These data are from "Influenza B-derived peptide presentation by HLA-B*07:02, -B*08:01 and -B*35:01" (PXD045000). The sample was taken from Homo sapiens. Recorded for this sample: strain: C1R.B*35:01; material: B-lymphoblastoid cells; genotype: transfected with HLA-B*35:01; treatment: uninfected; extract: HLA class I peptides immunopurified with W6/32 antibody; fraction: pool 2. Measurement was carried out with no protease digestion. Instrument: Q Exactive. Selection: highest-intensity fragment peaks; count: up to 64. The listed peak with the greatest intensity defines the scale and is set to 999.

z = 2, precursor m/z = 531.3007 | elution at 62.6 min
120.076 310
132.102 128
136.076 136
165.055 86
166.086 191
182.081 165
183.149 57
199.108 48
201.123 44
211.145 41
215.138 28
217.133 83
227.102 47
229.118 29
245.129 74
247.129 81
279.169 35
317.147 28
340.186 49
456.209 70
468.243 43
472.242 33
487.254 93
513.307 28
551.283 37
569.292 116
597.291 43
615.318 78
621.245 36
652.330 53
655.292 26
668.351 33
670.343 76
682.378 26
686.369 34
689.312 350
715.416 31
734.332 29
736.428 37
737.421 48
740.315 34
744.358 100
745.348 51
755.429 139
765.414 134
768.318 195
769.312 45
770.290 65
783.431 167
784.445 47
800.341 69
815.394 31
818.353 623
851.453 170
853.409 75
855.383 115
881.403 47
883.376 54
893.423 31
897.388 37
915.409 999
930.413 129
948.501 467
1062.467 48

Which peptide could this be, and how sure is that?
LPDDKLTLF
Assignment confidence: very likely
Alternatives: -

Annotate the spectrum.
948.501 -> y8+, 166.086 -> y1+, 851.453 -> y7+, 783.431 -> b7+, 755.429 -> a7+, 765.414 -> b7-H2O+, 569.292 -> b5+, 670.343 -> internal PDDKLT, 456.209 -> internal PDDK, 183.149 -> a2+, 211.145 -> b2+, 736.428 -> y6+, 551.283 -> b5-H2O+, 279.169 -> y2+, 472.242 -> internal DDKL, 682.378 -> b6+
Further peaks fit a co-eluting peptide: FPLEQEADL, charge 2, m/z 531.26; its peaks: 132.102 -> y1+, 245.129 -> b2+, 247.129 -> y2+, 487.254 -> b4+, 615.318 -> b5+, 744.358 -> b6+, 815.394 -> b7+